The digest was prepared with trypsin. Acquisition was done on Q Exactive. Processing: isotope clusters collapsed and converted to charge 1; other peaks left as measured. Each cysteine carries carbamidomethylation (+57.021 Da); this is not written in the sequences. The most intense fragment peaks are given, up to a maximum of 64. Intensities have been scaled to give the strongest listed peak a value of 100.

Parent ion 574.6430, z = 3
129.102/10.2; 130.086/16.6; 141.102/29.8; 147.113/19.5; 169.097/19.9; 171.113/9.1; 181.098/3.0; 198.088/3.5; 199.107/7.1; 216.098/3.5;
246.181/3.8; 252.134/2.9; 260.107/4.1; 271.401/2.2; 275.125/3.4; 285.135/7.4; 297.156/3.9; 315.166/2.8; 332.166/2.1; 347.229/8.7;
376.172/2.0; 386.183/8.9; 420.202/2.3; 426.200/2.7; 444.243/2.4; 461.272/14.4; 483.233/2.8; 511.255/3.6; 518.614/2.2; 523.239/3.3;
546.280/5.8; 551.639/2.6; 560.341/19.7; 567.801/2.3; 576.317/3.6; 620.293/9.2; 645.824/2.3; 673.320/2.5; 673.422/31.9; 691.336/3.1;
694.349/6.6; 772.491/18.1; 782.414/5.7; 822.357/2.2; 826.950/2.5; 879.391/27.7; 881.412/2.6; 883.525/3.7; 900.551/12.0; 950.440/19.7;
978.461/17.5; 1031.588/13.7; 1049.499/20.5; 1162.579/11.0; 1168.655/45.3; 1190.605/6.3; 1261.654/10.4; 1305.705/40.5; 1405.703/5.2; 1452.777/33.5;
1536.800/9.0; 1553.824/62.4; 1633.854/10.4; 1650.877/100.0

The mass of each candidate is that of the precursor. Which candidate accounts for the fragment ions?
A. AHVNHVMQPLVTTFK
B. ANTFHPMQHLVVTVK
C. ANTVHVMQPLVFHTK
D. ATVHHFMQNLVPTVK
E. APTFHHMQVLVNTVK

APTFHHMQVLVNTVK, listed as E.

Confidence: 99%
Annotation:
- 129.102: y1-H2O
- 130.086: y1-NH3
- 141.102: a2
- 147.113: y1
- 169.097: b2
- 171.113: internal PT-CO
- 181.098: internal PT-H2O
- 198.088: internal NT-H2O
- 199.107: internal PT
- 216.098: internal NT
- 246.181: y2
- 252.134: b3-H2O
- 260.107: internal MQ
- 275.125: internal HH
- 285.135: internal FH
- 297.156: internal VNT-H2O
- 315.166: internal VNT
- 347.229: y3
- 386.183: internal TFH
- 444.243: y4-NH3
- 461.272: y4
- 483.233: internal PTFH
- 518.614: y13 3+
- 523.239: internal TFHH
- 560.341: y5
- 576.317: y10-NH3 2+
- 620.293: internal PTFHH
- 673.320: b6-H2O
- 673.422: y6
- 691.336: b6
- 772.491: y7
- 883.525: y8-NH3
- 900.551: y8
- 950.440: b8
- 1031.588: y9
- 1049.499: b9
- 1162.579: b10
- 1168.655: y10
- 1261.654: b11
- 1305.705: y11
- 1452.777: y12
- 1536.800: y13-NH3
- 1553.824: y13
- 1633.854: y14-NH3
- 1650.877: y14